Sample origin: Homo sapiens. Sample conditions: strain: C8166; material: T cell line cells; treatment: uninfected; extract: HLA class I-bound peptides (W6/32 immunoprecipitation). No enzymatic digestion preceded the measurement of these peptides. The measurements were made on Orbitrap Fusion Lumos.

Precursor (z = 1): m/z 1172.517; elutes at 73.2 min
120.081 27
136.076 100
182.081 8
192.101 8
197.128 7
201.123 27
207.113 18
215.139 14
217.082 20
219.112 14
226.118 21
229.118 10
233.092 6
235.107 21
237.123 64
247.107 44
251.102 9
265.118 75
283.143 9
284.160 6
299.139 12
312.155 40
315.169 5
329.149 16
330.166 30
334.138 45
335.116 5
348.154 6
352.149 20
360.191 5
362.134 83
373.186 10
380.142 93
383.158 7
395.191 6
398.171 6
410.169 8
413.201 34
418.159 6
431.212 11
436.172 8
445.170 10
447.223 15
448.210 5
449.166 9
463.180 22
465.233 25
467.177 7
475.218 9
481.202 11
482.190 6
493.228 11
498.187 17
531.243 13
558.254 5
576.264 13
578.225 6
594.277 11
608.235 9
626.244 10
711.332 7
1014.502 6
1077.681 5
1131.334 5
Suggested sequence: YTDITYSFY
Posterior probability: 99%
Chemical formula: C57H73N9O18
Monoisotopic mass: 1171.5074 Da
Backbone bonds with an ion: 6 of 8
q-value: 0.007
Protein's organism: Homo sapiens
Observed mass: 1171.510 Da
Ion assignments:
* 182.081 = y1
* 329.149 = y2
* 265.118 = b2
* 380.142 = b3
* 493.228 = b4
* 594.277 = b5
* 398.171 = y3-H2O
* 475.218 = b4-H2O
* 576.264 = b5-H2O
* 237.123 = a2
* 352.149 = a3
* 465.233 = a4
* 312.155 = TDI-H2O internal
* 330.166 = TDI internal
* 431.212 = TDIT internal
* 120.081 = imm. F
* 136.076 = imm. Y